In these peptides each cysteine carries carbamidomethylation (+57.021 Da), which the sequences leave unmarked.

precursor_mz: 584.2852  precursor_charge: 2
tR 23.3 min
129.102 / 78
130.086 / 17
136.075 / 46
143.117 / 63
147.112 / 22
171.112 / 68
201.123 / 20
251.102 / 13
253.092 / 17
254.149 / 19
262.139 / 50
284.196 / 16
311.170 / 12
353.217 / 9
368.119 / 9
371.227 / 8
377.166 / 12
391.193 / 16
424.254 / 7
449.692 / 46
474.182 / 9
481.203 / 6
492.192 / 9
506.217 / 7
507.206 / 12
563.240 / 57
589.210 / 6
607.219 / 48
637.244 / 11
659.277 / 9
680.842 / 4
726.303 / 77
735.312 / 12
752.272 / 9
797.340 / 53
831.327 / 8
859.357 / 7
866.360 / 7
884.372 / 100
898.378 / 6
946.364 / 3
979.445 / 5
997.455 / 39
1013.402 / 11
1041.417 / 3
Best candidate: AVLSAYGDESR (very high)
Mods: none | Elemental formula: C49H78N14O19 | Calculated monoisotopic mass: 1166.5568 Da | Precursor mass error: -0.8 ppm | Cleavages seen: 7 of 10 | Neutral mass: 1166.556 Da | Stretches of unproven order: A1-V2, E9-R11
What each peak is:
immonium Y: 136.075
a2: 143.117
b2: 171.112
internal LS: 201.123
b3: 284.196
b4-H2O: 353.217
b4: 371.227
y3: 391.193
b5-H2O: 424.254
y4: 506.217
y5: 563.240
y6: 726.303
y7: 797.340
y8-H2O: 866.360
y8: 884.372
y9-H2O: 979.445
y9: 997.455

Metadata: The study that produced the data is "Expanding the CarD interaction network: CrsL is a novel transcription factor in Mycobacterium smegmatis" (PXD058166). The biological material was derived from Mycolicibacterium smegmatis. Experimental condition: material: cells; genotype: wild type (untagged); time: stationary phase (24 h); medium: Middlebrook 7H9 with 0.2% glycerol and 0.05% Tween 80; extract: anti-FLAG immunoprecipitation eluate. Digestion enzyme: trypsin. MS instrument: Orbitrap Fusion Lumos | fragmentation: HCD.